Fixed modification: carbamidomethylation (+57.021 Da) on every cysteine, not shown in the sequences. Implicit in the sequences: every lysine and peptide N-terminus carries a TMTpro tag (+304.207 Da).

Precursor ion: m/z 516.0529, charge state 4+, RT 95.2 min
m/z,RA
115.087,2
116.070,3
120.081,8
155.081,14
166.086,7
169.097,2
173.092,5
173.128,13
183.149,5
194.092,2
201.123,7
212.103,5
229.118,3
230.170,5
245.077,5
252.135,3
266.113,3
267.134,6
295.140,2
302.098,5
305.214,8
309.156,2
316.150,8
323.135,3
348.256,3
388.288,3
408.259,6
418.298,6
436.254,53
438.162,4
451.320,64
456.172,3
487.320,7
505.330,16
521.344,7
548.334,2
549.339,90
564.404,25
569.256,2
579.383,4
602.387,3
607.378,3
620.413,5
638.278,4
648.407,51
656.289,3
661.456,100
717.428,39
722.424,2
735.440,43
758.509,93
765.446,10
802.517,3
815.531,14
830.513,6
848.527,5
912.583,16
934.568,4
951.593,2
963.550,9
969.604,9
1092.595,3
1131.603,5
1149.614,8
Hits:
  MLVSLDEGPGPPIK (prob. 0.99)
Modified residues: only the fixed ones | Chemical formula: C81[13C]14H159N17[15N]4O26S | Monoisotopic mass: 2060.1837 Da | Mass error: -0.6 ppm | Matched intensity: 84% | Bond coverage: 13 of 13 | Cleavage: one end was not made by the enzyme | Residues whose order the peaks leave open: none
Assigned peaks: internal-GP at 155.081; internal-SL-CO at 173.128; internal-SL at 201.123; internal-GPG at 212.103; internal-LD at 229.118; internal-DE at 245.077; internal-PGP at 252.135; internal-DEG at 302.098; cleaved tag at 305.214; internal-GPGP at 309.156; internal-SLD at 316.150; a1 at 408.259; b1 at 436.254; y1 at 451.320; a2 at 521.344; b2 at 549.339; y2 at 564.404; a3 at 620.413; b3 at 648.407; y3 at 661.456; b4-H2O at 717.428; b4 at 735.440; y4 at 758.509; y5 at 815.531; b5-H2O at 830.513; b5 at 848.527; y6 at 912.583; b6 at 963.550; y7 at 969.604; b7 at 1092.595; b8-H2O at 1131.603; b8 at 1149.614

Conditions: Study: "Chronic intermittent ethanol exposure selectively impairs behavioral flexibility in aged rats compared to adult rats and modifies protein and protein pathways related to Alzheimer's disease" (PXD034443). Sample source (organism): Rattus norvegicus. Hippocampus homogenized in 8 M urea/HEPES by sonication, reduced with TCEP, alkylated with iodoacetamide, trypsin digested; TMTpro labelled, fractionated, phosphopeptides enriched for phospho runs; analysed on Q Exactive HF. The protease here was trypsin. Instrument | Q Exactive HF.